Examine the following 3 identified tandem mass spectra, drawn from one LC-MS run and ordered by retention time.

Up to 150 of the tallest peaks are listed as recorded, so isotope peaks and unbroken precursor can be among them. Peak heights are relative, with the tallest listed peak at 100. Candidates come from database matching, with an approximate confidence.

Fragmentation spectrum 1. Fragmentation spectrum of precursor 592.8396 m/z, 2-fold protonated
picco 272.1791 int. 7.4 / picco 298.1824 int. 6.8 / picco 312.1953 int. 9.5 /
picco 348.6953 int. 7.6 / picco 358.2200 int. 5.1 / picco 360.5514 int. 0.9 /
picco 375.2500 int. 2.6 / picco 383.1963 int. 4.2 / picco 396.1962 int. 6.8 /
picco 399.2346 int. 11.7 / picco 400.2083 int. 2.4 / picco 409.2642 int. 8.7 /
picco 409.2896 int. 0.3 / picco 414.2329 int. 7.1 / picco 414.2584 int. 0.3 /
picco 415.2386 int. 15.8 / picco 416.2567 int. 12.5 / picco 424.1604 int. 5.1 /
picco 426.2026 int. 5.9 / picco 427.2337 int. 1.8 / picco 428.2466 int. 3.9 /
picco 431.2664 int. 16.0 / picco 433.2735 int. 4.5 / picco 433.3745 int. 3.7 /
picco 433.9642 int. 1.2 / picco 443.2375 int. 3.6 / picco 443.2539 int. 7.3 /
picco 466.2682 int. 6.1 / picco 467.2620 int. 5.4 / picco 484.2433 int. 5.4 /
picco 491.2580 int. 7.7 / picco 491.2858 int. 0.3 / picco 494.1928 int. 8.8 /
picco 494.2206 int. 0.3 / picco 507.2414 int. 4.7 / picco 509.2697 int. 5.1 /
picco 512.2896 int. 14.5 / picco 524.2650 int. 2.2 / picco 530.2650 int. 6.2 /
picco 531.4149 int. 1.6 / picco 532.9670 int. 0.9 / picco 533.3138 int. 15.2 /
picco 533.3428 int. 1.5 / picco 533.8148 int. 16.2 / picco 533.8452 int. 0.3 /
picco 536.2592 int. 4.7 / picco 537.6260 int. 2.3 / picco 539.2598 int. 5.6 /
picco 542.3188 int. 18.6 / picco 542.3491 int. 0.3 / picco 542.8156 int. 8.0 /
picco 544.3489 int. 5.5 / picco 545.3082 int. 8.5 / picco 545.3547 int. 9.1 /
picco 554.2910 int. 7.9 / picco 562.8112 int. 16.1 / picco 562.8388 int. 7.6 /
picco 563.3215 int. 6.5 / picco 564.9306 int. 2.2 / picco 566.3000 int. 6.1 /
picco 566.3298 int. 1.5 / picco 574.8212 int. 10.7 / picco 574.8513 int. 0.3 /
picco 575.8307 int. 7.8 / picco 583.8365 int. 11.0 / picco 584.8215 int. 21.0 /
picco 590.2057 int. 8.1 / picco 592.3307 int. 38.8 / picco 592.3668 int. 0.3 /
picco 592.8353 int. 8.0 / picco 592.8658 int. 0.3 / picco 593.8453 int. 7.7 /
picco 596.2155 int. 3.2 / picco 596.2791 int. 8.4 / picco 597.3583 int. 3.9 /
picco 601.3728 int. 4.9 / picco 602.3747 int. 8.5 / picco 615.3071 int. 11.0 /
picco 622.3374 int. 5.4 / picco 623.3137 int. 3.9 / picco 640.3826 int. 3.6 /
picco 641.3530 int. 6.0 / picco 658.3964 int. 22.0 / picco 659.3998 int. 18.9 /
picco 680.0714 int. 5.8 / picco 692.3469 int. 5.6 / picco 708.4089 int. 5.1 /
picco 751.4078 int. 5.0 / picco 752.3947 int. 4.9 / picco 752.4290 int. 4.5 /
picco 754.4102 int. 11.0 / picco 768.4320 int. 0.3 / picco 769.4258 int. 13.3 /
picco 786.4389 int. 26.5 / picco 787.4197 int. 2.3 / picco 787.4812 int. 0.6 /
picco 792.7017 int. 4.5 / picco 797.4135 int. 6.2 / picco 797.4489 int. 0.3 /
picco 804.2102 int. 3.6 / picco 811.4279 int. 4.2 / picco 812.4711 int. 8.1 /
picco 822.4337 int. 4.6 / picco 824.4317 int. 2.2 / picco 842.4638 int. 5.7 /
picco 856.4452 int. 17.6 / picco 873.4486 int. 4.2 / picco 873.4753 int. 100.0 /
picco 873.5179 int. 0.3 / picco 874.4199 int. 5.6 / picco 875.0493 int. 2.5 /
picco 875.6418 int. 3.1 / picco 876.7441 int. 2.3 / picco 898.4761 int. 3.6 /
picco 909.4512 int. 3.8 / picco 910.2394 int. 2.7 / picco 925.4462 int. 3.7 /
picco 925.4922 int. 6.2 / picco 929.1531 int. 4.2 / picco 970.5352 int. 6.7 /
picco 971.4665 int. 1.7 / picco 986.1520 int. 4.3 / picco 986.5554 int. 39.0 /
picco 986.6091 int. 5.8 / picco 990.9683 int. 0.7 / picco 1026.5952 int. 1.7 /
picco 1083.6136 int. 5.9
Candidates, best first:
- TPLSQGGIGNIK [99%]
Fragment ions:
312.1953 → b3
414.2329 → y4-NH3
428.2466 → y9-H2O^2+
431.2664 → y4
509.2697 → b5-H2O
533.3138 → y11-H2O^2+
533.8148 → y11-H2O^2+ M+1
542.3188 → y11^2+
542.8156 → y11^2+ M+1
544.3489 → y5
566.3000 → b6-H2O
583.8365 → p-H2O^2+
592.8353 → p^2+
601.3728 → y6
623.3137 → b7-H2O
641.3530 → y7-NH3
658.3964 → y7
659.3998 → y7 M+1
754.4102 → b8
769.4258 → y8-NH3
786.4389 → y8
811.4279 → b9
856.4452 → y9-NH3
873.4753 → y9
925.4922 → b10
986.5554 → y10
1083.6136 → y11

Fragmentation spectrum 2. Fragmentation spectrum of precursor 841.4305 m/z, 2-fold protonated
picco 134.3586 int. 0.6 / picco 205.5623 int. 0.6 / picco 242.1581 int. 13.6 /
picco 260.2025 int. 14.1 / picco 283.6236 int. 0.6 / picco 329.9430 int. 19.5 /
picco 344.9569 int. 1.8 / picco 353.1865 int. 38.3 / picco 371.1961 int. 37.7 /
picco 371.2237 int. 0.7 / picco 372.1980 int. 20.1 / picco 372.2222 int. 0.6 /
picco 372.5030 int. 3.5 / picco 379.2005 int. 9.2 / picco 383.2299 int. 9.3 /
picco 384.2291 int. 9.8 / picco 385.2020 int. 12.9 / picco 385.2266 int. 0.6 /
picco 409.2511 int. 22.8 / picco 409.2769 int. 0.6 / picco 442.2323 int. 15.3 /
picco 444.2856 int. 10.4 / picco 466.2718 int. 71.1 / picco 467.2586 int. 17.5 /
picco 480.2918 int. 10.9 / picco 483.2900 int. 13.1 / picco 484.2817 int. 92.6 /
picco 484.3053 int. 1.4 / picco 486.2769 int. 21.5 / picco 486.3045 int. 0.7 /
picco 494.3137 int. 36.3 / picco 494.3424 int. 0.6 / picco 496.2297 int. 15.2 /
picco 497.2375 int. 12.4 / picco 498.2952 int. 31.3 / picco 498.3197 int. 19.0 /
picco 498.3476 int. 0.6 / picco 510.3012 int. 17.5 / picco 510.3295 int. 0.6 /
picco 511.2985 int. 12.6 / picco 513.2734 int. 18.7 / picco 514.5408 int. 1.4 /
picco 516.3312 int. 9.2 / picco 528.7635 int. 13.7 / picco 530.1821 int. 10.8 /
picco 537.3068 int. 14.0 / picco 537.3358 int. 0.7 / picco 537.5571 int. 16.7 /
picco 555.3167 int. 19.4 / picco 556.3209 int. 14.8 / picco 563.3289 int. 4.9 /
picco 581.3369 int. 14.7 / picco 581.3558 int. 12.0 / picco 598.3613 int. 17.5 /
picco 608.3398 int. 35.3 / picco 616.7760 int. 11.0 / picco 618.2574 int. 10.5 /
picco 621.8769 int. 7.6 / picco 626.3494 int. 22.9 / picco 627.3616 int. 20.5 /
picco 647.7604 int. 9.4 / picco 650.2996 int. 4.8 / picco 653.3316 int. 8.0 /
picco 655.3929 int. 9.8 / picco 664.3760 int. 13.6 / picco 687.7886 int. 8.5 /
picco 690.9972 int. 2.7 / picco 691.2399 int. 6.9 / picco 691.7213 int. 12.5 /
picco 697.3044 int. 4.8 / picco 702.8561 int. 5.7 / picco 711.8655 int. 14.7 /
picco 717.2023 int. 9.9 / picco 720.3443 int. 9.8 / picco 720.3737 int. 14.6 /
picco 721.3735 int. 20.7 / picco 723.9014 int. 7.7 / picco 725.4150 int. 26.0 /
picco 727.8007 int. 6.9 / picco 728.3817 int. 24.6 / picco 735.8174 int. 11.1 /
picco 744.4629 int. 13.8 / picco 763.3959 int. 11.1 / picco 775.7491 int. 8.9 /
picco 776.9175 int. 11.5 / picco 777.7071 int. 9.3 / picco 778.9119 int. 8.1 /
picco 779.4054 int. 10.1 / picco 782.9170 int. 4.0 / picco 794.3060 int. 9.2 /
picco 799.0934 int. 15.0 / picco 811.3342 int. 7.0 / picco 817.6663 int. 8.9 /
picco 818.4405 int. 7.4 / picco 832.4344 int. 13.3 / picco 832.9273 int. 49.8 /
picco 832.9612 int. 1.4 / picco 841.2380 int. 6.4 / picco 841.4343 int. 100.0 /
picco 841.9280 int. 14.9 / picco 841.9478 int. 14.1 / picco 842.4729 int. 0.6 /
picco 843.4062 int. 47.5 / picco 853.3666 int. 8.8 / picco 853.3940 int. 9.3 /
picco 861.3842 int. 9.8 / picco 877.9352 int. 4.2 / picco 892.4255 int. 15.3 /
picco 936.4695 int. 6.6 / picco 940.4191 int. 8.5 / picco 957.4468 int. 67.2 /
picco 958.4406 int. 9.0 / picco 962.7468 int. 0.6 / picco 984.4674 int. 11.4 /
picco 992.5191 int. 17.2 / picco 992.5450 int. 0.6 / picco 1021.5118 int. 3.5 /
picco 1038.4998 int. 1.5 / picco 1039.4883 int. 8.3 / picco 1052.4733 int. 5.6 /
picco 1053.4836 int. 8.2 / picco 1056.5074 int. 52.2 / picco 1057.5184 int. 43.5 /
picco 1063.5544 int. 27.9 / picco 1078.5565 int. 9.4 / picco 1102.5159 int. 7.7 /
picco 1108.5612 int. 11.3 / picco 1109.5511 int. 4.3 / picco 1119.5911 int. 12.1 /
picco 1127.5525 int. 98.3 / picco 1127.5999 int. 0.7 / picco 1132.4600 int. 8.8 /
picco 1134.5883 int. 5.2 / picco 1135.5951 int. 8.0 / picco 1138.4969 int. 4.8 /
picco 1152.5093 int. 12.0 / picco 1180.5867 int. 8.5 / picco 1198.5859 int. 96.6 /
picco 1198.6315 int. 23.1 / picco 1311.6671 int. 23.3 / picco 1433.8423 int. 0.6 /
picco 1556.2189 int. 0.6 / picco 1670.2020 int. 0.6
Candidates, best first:
- ELQLAAVNDM[Oxidation]SPHIK [99%]
Fragment ions:
260.2025 → y2
353.1865 → b3-H2O
371.1961 → b3
372.1980 → b3 M+1
466.2718 → b4-H2O
467.2586 → b4-NH3
484.2817 → b4
494.3137 → y4
528.7635 → y9^2+
537.3068 → b5-H2O
555.3167 → b5
556.3209 → b5 M+1
563.3289 → y5-H2O
581.3369 → y5
598.3613 → a6
608.3398 → b6-H2O
626.3494 → b6
664.3760 → y6-CH4SO
711.8655 → y13-NH3^2+
720.3737 → y13^2+
725.4150 → b7
728.3817 → y6
776.9175 → y14^2+
779.4054 → y7-CH4SO
832.4344 → p-H2O^2+
832.9273 → p-NH3^2+
841.4343 → p^2+
843.4062 → y7
936.4695 → b9-H2O
940.4191 → y8-NH3
957.4468 → y8
992.5191 → y9-CH4SO
1038.4998 → y9-H2O
1039.4883 → y9-NH3
1056.5074 → y9
1057.5184 → y9 M+1
1063.5544 → y10-CH4SO
1109.5511 → y10-H2O
1127.5525 → y10
1134.5883 → y11-CH4SO
1180.5867 → y11-H2O
1198.5859 → y11
1311.6671 → y12

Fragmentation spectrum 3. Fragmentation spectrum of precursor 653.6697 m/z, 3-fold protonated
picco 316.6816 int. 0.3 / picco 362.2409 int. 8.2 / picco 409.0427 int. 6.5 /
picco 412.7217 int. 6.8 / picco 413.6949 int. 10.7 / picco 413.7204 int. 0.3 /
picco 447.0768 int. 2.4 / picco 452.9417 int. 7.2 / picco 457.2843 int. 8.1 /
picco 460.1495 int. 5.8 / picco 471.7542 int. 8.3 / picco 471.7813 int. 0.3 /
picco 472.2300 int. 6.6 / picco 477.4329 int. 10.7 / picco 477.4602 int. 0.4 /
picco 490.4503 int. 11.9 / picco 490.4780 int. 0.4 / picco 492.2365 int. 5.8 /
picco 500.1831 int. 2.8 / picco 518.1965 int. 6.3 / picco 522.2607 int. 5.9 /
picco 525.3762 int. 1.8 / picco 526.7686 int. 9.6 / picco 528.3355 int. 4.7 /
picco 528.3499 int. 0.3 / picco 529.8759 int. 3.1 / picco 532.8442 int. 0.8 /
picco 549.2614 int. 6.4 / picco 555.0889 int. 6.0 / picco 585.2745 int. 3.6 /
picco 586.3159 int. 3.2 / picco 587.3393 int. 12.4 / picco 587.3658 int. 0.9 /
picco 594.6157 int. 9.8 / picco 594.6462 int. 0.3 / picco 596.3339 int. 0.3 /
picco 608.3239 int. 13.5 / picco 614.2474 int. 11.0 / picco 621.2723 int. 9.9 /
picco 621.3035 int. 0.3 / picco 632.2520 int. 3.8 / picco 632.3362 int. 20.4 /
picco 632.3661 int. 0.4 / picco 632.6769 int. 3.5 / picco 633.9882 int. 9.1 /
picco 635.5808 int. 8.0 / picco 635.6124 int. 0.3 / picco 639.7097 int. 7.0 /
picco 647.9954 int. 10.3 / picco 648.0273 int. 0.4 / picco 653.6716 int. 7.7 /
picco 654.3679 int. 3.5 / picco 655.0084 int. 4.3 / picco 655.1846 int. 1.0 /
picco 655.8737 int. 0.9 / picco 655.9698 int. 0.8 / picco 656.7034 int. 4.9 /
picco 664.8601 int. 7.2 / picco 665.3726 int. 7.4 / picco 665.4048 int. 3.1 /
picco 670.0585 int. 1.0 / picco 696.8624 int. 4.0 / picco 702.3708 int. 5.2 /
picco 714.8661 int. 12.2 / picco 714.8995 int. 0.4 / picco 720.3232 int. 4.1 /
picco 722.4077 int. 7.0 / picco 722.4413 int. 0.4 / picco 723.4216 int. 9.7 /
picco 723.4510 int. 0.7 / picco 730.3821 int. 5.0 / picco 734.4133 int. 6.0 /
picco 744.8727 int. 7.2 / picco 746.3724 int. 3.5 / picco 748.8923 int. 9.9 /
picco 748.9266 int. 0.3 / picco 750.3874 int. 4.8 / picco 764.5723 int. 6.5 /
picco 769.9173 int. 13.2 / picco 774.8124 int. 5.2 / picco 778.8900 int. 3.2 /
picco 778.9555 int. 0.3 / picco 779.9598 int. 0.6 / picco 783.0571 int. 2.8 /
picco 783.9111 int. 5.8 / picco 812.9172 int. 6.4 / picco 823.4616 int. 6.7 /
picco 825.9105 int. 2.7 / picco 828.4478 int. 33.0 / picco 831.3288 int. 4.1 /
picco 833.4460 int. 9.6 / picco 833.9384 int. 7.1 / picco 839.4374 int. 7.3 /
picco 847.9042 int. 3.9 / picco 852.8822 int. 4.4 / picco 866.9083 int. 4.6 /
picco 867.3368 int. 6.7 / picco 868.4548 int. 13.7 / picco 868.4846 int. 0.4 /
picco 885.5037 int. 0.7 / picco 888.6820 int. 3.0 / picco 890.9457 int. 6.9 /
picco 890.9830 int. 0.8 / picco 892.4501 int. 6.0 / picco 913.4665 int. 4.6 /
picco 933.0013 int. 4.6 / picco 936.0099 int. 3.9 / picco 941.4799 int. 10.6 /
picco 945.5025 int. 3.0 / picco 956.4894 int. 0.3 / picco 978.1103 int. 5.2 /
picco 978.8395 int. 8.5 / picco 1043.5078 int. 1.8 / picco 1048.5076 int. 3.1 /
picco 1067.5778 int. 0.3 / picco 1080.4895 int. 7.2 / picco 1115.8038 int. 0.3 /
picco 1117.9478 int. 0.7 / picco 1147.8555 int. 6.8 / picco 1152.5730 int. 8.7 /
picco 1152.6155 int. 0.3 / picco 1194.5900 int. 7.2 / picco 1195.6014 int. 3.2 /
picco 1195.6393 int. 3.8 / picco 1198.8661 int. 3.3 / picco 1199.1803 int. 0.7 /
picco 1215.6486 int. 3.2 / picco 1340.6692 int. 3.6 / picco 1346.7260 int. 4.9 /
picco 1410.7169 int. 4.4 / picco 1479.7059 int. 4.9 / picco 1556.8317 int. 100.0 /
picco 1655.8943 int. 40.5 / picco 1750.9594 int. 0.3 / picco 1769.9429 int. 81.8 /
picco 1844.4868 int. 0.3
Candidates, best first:
- [Acetyl]-M[Oxidation]NVDLLNRDPIEESKK [98%]
Fragment ions:
362.2409 → y3
500.1831 → b4-H2O
518.1965 → b4
608.3239 → y10^2+
614.2474 → b5-NH3
632.3362 → p-CH4SO^3+
647.9954 → p-NH3^3+
653.6716 → p^3+
664.8601 → y11^2+
769.9173 → y13-H2O^2+
828.4478 → y14^2+
945.5025 → y8
1215.6486 → y10
1556.8317 → y13
1655.8943 → y14
1769.9429 → y15

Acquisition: Protein cleavage by trypsin.